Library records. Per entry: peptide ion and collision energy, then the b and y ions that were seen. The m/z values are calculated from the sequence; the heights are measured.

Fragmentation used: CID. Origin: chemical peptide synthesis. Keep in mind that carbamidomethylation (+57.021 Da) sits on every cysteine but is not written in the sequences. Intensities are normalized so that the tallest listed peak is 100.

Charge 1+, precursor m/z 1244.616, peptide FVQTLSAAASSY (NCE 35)
589.334 : 3 "b5", 656.289 : 3 "y7", 676.366 : 7 "b6", 747.404 : 7 "b7", 769.373 : 2 "y8", 818.441 : 43 "b8"
870.420 : 4 "y9", 889.478 : 100 "b9", 976.510 : 51 "b10", 998.479 : 4 "y10", 1063.542 : 36 "b11"

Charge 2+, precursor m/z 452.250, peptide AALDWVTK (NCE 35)
143.081 : 15 "b2", 147.113 : 3 "y1", 248.160 : 8 "y2", 256.166 : 8 "b3", 347.229 : 4 "y3", 371.193 : 6 "b4"
381.213 : 46 "y6²⁺", 416.732 : 7 "y7²⁺", 533.308 : 11 "y4", 557.272 : 4 "b5", 648.335 : 41 "y5", 656.340 : 7 "b6"
757.388 : 7 "b7", 761.419 : 100 "y6", 832.456 : 5 "y7"

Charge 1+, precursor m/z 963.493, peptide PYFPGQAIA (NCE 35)
408.192 : 3 "b3", 505.245 : 2 "b4", 556.309 : 100 "y6", 562.266 : 4 "b5", 690.325 : 20 "b6", 703.377 : 47 "y7"
761.362 : 42 "b7", 874.446 : 82 "b8"

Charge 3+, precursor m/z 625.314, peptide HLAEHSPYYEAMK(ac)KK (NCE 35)
223.160 : 10 "y3²⁺", 226.119 : 4 "b4²⁺", 251.150 : 32 "b2", 275.208 : 10 "y2", 294.648 : 5 "b5²⁺", 322.187 : 3 "b3"
324.199 : 5 "y5²⁺", 338.164 : 13 "b6²⁺", 386.690 : 5 "b7²⁺", 388.720 : 7 "y6²⁺", 445.313 : 18 "y3", 451.230 : 17 "b4"
468.222 : 19 "b8²⁺", 470.252 : 15 "y7²⁺", 549.754 : 10 "b9²⁺", 551.784 : 14 "y8²⁺", 576.354 : 21 "y4", 588.289 : 35 "b5"
600.310 : 91 "y9²⁺", 614.275 : 32 "b10²⁺", 643.826 : 25 "y10²⁺", 647.391 : 17 "y5", 649.794 : 10 "b11²⁺", 675.321 : 48 "b6"
712.356 : 18 "y11²⁺", 715.314 : 7 "b12²⁺", 772.374 : 4 "b7", 776.433 : 23 "y6", 800.367 : 16 "b13²⁺", 812.395 : 100 "y13²⁺"
864.414 : 15 "b14²⁺", 868.937 : 42 "y14²⁺", 935.437 : 8 "b8", 939.497 : 28 "y7", 1102.560 : 23 "y8", 1199.613 : 15 "y9"
1227.543 : 3 "b10", 1286.645 : 3 "y10"